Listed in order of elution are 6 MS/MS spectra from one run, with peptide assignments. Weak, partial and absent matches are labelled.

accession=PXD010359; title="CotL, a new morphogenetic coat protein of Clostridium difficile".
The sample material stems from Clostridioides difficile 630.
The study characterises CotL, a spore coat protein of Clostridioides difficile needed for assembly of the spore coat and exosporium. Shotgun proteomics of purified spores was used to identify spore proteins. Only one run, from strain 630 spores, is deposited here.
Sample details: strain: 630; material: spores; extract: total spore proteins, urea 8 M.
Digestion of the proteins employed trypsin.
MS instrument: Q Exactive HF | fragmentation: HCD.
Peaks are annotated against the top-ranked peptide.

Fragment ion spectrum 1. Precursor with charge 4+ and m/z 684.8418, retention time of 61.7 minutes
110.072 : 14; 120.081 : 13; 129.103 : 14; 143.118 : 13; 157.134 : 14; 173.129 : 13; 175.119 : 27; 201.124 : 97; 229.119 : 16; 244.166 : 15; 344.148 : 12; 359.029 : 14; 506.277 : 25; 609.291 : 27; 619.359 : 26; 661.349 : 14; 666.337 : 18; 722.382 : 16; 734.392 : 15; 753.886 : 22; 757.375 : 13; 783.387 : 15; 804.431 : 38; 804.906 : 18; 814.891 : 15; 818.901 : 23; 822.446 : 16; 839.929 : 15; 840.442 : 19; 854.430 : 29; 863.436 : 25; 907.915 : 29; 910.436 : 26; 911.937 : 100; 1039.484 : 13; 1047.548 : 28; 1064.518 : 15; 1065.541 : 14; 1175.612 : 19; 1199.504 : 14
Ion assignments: 175.119 -> y1 +R, 506.277 -> y4 +SLM, 619.359 -> y5 +I, 734.392 -> y6 +D, 863.436 -> y7 +E, 1047.548 -> y9 +AI, 1175.612 -> y10 +Q, 757.375 -> y14(2+), 814.891 -> y15(2+) +D, 907.915 -> y17(2+) +GE, 822.446 -> b9, 854.430 -> b26(3+), 804.431 -> b9-H2O, 157.134 -> a2, 110.072 -> immonium H
Candidates:
1) IAATHAGVTVGEDGGSHQAIEDISLMR at M+1 (good, 90%)
Calculated mass: 2734.3344 Da
Bonds covered: 11 of 26

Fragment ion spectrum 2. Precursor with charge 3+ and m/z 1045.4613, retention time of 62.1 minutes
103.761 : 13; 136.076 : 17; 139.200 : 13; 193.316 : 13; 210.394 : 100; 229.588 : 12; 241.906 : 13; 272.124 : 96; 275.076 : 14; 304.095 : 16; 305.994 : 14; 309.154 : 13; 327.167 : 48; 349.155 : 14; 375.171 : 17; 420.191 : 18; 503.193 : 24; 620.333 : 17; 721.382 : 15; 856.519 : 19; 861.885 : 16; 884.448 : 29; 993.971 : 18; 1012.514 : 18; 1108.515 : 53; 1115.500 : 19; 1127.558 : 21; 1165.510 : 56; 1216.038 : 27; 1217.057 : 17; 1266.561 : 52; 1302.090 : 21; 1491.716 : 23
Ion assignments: 620.333 -> y6, 721.382 -> y7 +T, 884.448 -> y8 +Y, 1127.558 -> y10 +DK, 1165.510 -> y20(2+), 1216.038 -> y21(2+) +T, 1266.561 -> y22(2+) +T, 1302.090 -> y23(2+) +A, 272.124 -> b3 +VDG, 304.095 -> internal-DGM, 136.076 -> immonium Y
Candidates:
1) VDGMQATTTENTYC[Carbamidomethyl]ASFEDKYTSGITSR at M+1 (good, 90%)
Calculated mass: 3132.3652 Da
Bonds covered: 9 of 27

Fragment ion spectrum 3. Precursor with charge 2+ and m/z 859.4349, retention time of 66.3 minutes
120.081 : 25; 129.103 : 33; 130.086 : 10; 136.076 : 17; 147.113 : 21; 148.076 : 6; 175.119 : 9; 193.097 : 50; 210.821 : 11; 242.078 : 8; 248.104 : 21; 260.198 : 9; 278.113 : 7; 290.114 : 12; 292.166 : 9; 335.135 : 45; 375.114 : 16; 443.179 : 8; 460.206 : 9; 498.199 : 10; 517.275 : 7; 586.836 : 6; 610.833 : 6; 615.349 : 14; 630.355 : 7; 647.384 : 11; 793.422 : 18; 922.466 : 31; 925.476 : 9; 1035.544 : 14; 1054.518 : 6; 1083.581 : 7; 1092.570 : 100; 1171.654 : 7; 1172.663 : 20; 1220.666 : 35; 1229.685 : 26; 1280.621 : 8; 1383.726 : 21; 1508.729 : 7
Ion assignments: 175.119 -> y1 +R, 517.275 -> y5, 630.355 -> y6 +L, 793.422 -> y7 +Y, 922.466 -> y8 +E, 1035.544 -> y9 +I, 1092.570 -> y10 +G, 1220.666 -> y11 +K, 610.833 -> y11(2+), 1383.726 -> y12 +Y, 335.135 -> b2 +[Carbamidomethyl]-YN, 498.199 -> b3 +Y, 193.097 -> a1, 278.113 -> internal-NY, 292.166 -> internal-YK, 136.076 -> immonium Y
Candidates:
1) [Carbamidomethyl]-YNYKGIEYLAEAAR (fair, 65%)

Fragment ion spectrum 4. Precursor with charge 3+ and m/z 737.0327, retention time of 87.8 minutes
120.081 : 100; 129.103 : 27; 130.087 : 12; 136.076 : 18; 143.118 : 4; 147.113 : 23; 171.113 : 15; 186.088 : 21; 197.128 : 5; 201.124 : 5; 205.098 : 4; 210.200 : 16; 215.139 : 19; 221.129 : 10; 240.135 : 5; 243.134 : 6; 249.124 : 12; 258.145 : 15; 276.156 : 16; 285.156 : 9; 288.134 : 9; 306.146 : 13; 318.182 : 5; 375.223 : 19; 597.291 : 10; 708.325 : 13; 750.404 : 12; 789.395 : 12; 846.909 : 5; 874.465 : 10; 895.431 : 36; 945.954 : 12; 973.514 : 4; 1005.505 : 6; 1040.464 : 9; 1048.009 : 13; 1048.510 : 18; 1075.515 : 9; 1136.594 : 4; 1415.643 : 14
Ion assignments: 147.113 -> y1 +K, 276.156 -> y2 +E, 375.223 -> y3 +V, 750.404 -> y6 +LFD, 789.395 -> y14(2+), 846.909 -> y15(2+) +D, 895.431 -> y16(2+) +P, 945.954 -> y17(2+) +T, 1048.009 -> y19(2+) +GF, 171.113 -> b2 +IG, 318.182 -> b3 +F, 129.103 -> y1-H2O, 130.087 -> y1-NH3, 258.145 -> y2-H2O, 143.118 -> a2, 205.098 -> internal-GF, 215.139 -> internal-EI-CO, 221.129 -> internal-FT-CO, 243.134 -> internal-EI, 249.124 -> internal-FT, 288.134 -> internal-GFT-H2O, 306.146 -> internal-GFT, 120.081 -> immonium F, 1048.510 -> y19(2+)+i
Candidates:
1) IGFTPDEEIGRGADLFDVEK at M+1 (firm, 99%)
Calculated mass: 2207.0746 Da
Bonds covered: 10 of 19

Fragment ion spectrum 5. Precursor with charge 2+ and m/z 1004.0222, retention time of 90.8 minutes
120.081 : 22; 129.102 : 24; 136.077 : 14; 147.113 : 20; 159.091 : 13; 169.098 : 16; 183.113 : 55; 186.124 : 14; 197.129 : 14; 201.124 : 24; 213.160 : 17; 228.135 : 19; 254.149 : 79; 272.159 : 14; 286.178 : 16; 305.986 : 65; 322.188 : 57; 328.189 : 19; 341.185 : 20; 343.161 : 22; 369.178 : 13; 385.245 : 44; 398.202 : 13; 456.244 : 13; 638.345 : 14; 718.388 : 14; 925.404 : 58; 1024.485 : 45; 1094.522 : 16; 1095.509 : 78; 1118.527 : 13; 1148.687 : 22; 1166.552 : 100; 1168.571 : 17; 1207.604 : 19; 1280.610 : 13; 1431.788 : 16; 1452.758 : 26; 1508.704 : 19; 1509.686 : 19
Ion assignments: 322.188 -> y2 +FR, 925.404 -> y8, 1095.509 -> y10 +AV, 1166.552 -> y11 +A, 1508.704 -> y14 +N[Deamidated]NL, 201.124 -> b2 +VT, 272.159 -> b3 +A, 385.245 -> b4 +L, 183.113 -> b2-H2O, 254.149 -> b3-H2O, 228.135 -> internal-NL, 286.178 -> internal-TAL, 343.161 -> internal-IN[Deamidated]N, 456.244 -> internal-LIN[Deamidated]N, 120.081 -> immonium F
Candidates:
1) VTALIN[Deamidated]NLAAVANSESDFR at M+1 (tentative, 40%)
2) VTALINN[Deamidated]LAAVANSESDFR at M+1 (speculative, 25%)
3) VTALINNLAAVANSESDFR at M+2 (speculative, 25%)
A deamidated peptide is hard to tell from a heavier isotope of the unmodified one.

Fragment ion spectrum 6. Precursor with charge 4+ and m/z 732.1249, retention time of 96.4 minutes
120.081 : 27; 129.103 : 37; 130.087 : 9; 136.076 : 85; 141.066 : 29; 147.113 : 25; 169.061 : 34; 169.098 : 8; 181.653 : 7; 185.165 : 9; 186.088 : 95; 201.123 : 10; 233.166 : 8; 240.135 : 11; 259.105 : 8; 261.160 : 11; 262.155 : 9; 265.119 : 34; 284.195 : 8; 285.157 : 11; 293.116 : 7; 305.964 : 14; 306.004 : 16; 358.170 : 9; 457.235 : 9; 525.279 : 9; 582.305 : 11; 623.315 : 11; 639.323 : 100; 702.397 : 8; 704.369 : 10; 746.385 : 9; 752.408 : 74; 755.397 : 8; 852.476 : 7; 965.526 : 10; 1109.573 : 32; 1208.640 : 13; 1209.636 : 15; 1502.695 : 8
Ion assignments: 147.113 -> y1 +K, 525.279 -> y5, 582.305 -> y6 +G, 639.323 -> y7 +G, 752.408 -> y8 +L, 965.526 -> y10 +NV, 1109.573 -> y12 +GS, 1208.640 -> y13 +V, 186.088 -> b2 +AN, 285.157 -> b3 +V, 1502.695 -> b13, 129.103 -> y1-H2O, 130.087 -> y1-NH3, 169.061 -> b2-NH3, 259.105 -> internal-GSN, 284.195 -> internal-ALV, 358.170 -> internal-VGSN, 136.076 -> immonium Y, 1209.636 -> y13+i
Candidates:
1) ANVDYADIDKYYALVVGSNVLGGGPHSK at M+3 (good, 90%)
Calculated mass: 2921.4559 Da
Bonds covered: 11 of 27